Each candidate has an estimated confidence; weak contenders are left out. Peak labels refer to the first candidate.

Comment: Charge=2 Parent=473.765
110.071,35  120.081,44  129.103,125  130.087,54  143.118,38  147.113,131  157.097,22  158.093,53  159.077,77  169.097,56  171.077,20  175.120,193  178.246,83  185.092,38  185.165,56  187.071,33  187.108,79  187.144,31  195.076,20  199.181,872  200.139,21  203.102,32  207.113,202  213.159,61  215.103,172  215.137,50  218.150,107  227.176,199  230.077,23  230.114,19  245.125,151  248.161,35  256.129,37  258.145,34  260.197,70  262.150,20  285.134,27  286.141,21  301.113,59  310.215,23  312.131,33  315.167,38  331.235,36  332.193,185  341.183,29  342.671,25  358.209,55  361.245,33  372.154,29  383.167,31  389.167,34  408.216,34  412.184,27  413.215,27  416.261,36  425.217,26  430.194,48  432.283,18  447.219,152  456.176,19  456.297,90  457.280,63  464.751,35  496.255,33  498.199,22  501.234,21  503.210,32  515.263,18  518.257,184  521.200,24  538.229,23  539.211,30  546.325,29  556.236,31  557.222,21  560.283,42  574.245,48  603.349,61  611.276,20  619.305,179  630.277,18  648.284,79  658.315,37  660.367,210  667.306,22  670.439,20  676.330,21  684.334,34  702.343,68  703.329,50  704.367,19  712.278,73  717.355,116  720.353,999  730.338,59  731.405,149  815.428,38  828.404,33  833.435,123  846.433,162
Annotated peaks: 147.113 y1, 218.150 y2, 332.193 y3, 447.219 y4, 518.257 y5, 619.305 y6, 720.353 y7, 833.435 y8, 227.176 b2, 129.103 y1-H2O, 130.087 y1-NH3, 200.139 y2-H2O, 315.167 y3-NH3, 430.194 y4-NH3, 501.234 y5-NH3, 702.343 y7-H2O, 703.329 y7-NH3, 815.428 y8-H2O, 408.216 y8-H2O^2, 310.215 b3-H2O, 199.181 a2, 159.077 internal-AD-CO, 185.092 internal-TT-H2O, 187.071 internal-AD, 187.144 internal-IT-CO, 203.102 internal-TT, 215.137 internal-IT, 230.077 internal-DN, 301.113 internal-ADN, 372.154 internal-ADNA, 389.167 internal-TTAD
Ranking: {"IITTADNAK": 0.99}
Mods: none | Matched intensity: 53% | Residues the ladder does not order: none
Likely interfering peptide: VDAGGGGTIAK (2+, m/z 473.25): 215.103 b2, 286.141 b3, 331.235 y3, 432.283 y4, 546.325 y6, 603.349 y7, 660.367 y8, 731.405 y9, 846.433 y10

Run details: Taxon: Moorella thermoacetica ATCC 39073. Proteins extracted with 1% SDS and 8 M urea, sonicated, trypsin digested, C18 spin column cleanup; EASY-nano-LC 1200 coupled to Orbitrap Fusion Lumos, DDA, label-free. Protease used: trypsin. The instrument was Orbitrap Fusion Lumos, and the fragmentation method was HCD.